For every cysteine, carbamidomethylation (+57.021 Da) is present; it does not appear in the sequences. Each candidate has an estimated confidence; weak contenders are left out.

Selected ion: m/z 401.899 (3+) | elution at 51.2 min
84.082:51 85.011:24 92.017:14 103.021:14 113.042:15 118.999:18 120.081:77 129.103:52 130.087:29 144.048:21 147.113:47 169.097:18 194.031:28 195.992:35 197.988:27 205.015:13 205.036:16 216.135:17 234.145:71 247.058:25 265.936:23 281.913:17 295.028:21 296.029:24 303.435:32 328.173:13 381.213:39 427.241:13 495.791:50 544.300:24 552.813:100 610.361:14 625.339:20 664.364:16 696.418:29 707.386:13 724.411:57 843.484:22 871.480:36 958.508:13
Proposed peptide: VNGRIPSVFSK
Estimated probability: 99%
Monoisotopic mass: 1202.6772 Da; Share of listed intensity explained: 59%; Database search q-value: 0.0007; From protein: Small ribosomal subunit protein uS4 (Dvir\GJ13353, B4LI64); Protein positions: 2-12; Protein's organism: Drosophila virilis; Measured neutral mass: 1202.675 Da
What each peak is: 84.08 (immonium K-17) | 120.08 (immonium F) | 129.10 (y_1-18) | 130.09 (y_1-17) | 147.11 (y_1) | 216.14 (y_2-18) | 234.15 (y_2) | 328.17 (int. NGR) | 381.21 (y_3) | 427.24 (b_4) | 495.79 (y_9(2+)) | 544.30 (y_10-17(2+)) | 552.81 (y_10(2+)) | 664.36 (y_6) | 696.42 (a_7) | 707.39 (b_7-17) | 724.41 (b_7)

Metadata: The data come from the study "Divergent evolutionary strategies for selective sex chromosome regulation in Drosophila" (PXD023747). This one is from Drosophila virilis. Sample conditions: treatment: FLAG pull-down of MSL2vir-FLAG; extract: anti-FLAG affinity purification, on-bead tryptic digest. Digest: trypsin. MS2 spectra: HCD, acquired on Q Exactive HF.